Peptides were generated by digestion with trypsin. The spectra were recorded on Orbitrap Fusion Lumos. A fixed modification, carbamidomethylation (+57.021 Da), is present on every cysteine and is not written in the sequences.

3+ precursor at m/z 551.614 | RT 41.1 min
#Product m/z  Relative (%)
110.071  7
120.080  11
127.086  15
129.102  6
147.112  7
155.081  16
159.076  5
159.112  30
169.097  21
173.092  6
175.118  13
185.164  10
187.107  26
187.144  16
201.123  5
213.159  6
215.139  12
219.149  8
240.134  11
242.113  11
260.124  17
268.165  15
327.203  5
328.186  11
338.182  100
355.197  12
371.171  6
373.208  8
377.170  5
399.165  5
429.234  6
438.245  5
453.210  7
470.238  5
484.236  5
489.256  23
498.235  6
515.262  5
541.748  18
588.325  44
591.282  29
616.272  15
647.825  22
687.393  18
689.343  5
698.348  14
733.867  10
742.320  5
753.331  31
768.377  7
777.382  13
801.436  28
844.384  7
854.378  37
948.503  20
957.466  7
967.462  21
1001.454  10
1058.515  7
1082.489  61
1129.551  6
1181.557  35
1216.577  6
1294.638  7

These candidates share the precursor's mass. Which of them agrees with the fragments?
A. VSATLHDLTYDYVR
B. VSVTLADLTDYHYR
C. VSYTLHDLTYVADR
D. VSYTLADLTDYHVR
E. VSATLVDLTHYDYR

Option E. Ion types: b and y; matched: 10 for A, 12 for B, 4 for C, 5 for D and 19 for E.

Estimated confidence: confident
Annotated peaks: 338.182 -> y(2), 1082.489 -> y(8), 854.378 -> y(6), 1181.557 -> y(9), 753.331 -> y(5), 159.112 -> a(2), 591.282 -> y(9)^2+, 187.107 -> b(2), 647.825 -> y(10)^2+, 169.097 -> b(2)-H2O, 967.462 -> y(7), 541.748 -> y(8)^2+, 260.124 -> int(SAT), 155.081 -> int(AT-H2O), 187.144 -> int(TL-CO), 616.272 -> y(4), 698.348 -> y(11)^2+, 777.382 -> y(13)^2+, 175.118 -> y(1), 215.139 -> int(TL), 242.113 -> int(SAT-H2O), 240.134 -> b(3)-H2O, 328.186 -> int(LVD), 185.164 -> int(LV-CO), 733.867 -> y(12)^2+, 373.208 -> int(SATL), 110.071 -> imm. H, 1294.638 -> y(10), 768.377 -> y(13)-H2O^2+, 453.210 -> y(3), 213.159 -> int(LV), 429.234 -> int(TLVD), 173.092 -> int(AT), 515.262 -> int(LTHY), 484.236 -> y(7)^2+, 159.076 -> int(SA), 377.170 -> y(5)^2+, 689.343 -> y(11)-H2O^2+